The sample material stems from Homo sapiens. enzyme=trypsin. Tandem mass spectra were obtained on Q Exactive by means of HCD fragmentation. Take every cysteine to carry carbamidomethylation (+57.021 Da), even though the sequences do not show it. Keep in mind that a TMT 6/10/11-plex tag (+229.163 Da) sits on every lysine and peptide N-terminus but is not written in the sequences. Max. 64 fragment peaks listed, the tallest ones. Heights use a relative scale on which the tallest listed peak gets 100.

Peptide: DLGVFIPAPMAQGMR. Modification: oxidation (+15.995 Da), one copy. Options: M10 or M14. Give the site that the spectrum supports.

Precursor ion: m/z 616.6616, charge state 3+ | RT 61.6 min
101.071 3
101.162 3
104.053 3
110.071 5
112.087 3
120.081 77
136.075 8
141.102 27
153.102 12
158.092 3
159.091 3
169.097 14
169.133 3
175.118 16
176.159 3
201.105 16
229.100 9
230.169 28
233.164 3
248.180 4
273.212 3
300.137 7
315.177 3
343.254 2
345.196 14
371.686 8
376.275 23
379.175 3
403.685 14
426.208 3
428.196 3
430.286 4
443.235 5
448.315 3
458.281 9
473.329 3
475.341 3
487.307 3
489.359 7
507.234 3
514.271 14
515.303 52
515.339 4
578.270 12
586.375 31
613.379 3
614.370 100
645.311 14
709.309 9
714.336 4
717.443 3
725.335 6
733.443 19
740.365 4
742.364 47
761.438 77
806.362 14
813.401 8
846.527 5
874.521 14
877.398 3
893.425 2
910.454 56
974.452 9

The observation of y3 at 379.175, y4 at 507.234 and y5 at 578.270 is consistent with M14 and inconsistent with M10. The position is M14, as in DLGVFIPAPMAQGM(ox)R.

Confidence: 0.99
Assignments:
* 101.071 = imm. Q
* 104.053 = imm. M
* 112.087 = imm. R-NH3
* 120.081 = imm. F
* 141.102 = int PA-CO
* 158.092 = y1-NH3
* 169.097 = int PA
* 175.118 = y1
* 201.105 = int PM-CO
* 229.100 = int PM
* 230.169 = cleaved tag
* 300.137 = int APM
* 315.177 = y3-CH4SO
* 345.196 = b1
* 371.686 = y7-CH4SO^2
* 379.175 = y3
* 403.685 = y7^2
* 428.196 = int PMAQ
* 430.286 = a2
* 443.235 = y4-CH4SO
* 458.281 = b2
* 487.307 = a3
* 507.234 = y4
* 514.271 = y5-CH4SO
* 515.303 = b3
* 578.270 = y5
* 586.375 = a4
* 614.370 = b4
* 645.311 = y6-CH4SO
* 709.309 = y6
* 733.443 = a5
* 742.364 = y7-CH4SO
* 761.438 = b5
* 806.362 = y7
* 813.401 = y8-CH4SO
* 846.527 = a6
* 874.521 = b6
* 877.398 = y8
* 910.454 = y9-CH4SO
* 974.452 = y9